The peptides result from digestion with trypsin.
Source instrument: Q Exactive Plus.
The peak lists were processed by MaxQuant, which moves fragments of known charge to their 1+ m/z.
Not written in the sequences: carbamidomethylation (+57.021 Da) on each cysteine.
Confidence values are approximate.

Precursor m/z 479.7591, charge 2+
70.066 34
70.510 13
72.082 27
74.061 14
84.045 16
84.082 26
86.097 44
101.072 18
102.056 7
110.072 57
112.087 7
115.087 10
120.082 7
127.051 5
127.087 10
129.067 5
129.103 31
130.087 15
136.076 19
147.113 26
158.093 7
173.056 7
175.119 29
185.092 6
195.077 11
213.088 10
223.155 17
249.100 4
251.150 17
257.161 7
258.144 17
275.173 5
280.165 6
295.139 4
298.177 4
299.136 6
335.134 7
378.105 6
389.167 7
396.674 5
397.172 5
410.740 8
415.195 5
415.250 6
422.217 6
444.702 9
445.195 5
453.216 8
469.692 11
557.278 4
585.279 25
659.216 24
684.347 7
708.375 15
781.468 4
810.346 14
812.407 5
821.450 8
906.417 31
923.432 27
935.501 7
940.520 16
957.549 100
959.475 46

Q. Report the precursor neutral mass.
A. Multiplying (m/z − 1.00728) by 2 gives a neutral mass of 957.504 Da.

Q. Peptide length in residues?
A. It has 8 residues.

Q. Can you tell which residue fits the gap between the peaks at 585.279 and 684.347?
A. A gap of 99.068 fits valine (V), residue mass 99.068.

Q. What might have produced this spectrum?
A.
* HLGNYVQK	near certain

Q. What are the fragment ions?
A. Imm-H at 110.072; Imm-L/I at 86.097; y1-H2O at 129.103; Imm-V at 72.082; Imm-K-NH3 at 84.082; y1 at 147.113; b5 at 585.279; Imm-Y at 136.076; Imm-Q at 101.072; y2-NH3 at 258.144; a2 at 223.155; b2 at 251.150; Imm-Q-NH3 at 84.045; y1-NH3 at 130.087; y6 at 708.375; y7 at 821.450; b6 at 684.347; y2-H2O at 257.161; internal GNY at 335.134; b4 at 422.217; b7 at 812.407; y2 at 275.173

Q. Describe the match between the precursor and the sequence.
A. Taking 479.7589 as the calculated m/z, the error equals +0.5 ppm.

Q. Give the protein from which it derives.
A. Quinolinate synthase (nadA, A0A3R9B685), residues 180 to 187.